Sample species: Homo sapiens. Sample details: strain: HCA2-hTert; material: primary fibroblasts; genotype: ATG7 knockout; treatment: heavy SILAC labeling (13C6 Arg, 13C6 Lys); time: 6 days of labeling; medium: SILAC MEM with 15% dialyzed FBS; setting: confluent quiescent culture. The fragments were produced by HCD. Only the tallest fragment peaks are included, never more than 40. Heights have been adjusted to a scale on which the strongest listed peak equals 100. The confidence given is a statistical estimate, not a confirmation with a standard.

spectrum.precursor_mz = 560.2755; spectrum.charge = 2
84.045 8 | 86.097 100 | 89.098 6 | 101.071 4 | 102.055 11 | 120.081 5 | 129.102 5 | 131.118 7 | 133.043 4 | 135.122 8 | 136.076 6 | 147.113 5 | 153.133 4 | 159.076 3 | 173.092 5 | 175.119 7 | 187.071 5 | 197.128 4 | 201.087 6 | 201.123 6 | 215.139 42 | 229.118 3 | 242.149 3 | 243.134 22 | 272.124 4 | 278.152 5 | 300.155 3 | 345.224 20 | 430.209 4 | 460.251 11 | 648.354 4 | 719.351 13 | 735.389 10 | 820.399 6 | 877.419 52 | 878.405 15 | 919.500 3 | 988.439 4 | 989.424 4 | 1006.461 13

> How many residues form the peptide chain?
Residue count: 10.

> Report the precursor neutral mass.
First m/z − 1.00728, then × 2: 1118.536 Da.

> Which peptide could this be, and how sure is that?
- LEGTC[+57.0215]VDGLR (99%)

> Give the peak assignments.
175.119 -> y1; 345.224 -> y3; 460.251 -> y4; 719.351 -> y6; 820.399 -> y7; 877.419 -> y8; 1006.461 -> y9; 243.134 -> b2; 300.155 -> b3; 430.209 -> y8-H2O(2+); 215.139 -> a2; 159.076 -> int GT; 187.071 -> int EG; 272.124 -> int VDG; 84.045 -> imm E-H2O; 86.097 -> imm L/I; 102.055 -> imm E; 133.043 -> imm C(cam)